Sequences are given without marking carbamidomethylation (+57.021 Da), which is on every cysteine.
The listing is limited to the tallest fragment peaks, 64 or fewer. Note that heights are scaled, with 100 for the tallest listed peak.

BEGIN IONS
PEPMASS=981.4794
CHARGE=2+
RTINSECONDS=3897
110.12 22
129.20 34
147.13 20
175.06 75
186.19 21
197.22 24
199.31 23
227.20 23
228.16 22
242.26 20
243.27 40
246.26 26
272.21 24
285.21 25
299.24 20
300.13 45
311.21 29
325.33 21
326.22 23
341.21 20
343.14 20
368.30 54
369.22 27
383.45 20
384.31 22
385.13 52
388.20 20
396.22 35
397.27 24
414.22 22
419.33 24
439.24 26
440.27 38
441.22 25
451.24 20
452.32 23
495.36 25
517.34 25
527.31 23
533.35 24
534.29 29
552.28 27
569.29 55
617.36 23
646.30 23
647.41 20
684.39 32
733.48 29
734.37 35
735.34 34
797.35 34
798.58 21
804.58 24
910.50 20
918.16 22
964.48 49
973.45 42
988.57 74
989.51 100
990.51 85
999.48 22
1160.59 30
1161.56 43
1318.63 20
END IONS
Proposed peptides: {"GANGLMTGTGNPSASINMIR": "99%"}
Calculated monoisotopic mass: 1960.9459 Da
Measured neutral mass: 1960.944 Da
Stretches of unproven order: G1-A2, L5-N11, P12-S13, M18-I19
Peak annotations: 175.06 [y1], 988.57 [y9], 300.13 [b4], 973.45 [parent-NH3^2+], 243.27 [b3], 396.22 [b5-NH3], 129.20 [b2], 684.39 [b8-H2O], 733.48 [y6], 804.58 [y7], 533.35 [y4], 272.21 [a4], 419.33 [y3], 617.36 [a7], 646.30 [y5], 527.31 [b6-NH3]

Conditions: Proteins were subjected to digestion with trypsin. Measured on Orbitrap Fusion Lumos. The fragment scans are low resolution (about ±0.5 m/z).